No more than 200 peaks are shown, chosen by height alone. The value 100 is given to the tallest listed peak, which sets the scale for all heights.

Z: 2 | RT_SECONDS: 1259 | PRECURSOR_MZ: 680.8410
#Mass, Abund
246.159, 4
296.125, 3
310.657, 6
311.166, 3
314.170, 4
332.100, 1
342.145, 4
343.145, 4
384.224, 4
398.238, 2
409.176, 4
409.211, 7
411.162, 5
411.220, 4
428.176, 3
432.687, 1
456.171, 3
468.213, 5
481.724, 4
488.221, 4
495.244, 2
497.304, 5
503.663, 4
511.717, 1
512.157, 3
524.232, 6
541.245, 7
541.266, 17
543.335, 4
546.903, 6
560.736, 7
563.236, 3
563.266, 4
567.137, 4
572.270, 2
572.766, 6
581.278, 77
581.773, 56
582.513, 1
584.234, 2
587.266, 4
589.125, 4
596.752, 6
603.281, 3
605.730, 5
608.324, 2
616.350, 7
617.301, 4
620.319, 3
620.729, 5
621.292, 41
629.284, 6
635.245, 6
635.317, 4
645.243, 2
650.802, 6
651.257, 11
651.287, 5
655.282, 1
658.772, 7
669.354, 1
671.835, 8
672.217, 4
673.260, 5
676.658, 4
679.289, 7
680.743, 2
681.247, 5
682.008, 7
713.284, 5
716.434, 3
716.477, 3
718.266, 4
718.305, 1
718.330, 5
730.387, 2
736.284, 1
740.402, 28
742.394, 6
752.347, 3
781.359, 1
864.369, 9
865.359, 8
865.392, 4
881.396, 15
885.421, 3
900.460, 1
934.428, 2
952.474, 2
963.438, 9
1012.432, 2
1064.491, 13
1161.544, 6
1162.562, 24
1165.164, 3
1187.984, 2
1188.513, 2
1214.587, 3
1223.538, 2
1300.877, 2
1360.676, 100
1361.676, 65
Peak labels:
m/z 409.211: y3
m/z 524.232: y4
m/z 621.292: y5
m/z 864.369: y7
m/z 432.687: y7(2+)
m/z 963.438: y8
m/z 1064.491: y9
m/z 1161.544: y10
m/z 581.278: y10(2+)
m/z 398.238: b4
m/z 497.304: b5
m/z 740.402: b7
m/z 952.474: b9
m/z 1214.587: b11
m/z 603.281: y5-H2O
m/z 718.305: y6-H2O
m/z 572.270: y10-H2O(2+)
m/z 572.766: y10-NH3(2+)
m/z 541.266: b10-H2O(2+)
m/z 671.835: precursor-H2O(2+)
m/z 1360.676: precursor
m/z 456.171: internal-QDPD
m/z 1361.676: precursor iso1
Candidate sequences: {"AKPTVQDPDFDK": "near certain"}
Mods: none
Chemical formula: C60H93N15O21
Mass error: +0.3 ppm
Share of listed intensity explained: 52%
Bonds covered: 8 of 11
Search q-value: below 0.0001
Source protein: Uncharacterized protein (CCNA_00375, A0A0H3C6P2)
Protein positions: 29-40
Species: Caulobacter vibrioides
Order not shown by the fragments: A1-K2, Q6-D7, F10-D11

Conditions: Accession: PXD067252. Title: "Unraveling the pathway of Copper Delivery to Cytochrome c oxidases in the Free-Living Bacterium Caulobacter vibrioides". Sample source (organism): Caulobacter vibrioides NA1000. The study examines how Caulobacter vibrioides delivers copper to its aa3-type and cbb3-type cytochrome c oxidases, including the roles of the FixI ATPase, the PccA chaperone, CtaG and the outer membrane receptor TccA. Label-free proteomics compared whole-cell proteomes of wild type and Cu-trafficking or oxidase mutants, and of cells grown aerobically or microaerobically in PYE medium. Conditions of this sample: strain: NA1000; material: whole cells. Proteins were subjected to digestion with trypsin. Acquisition instrument: timsTOF Pro.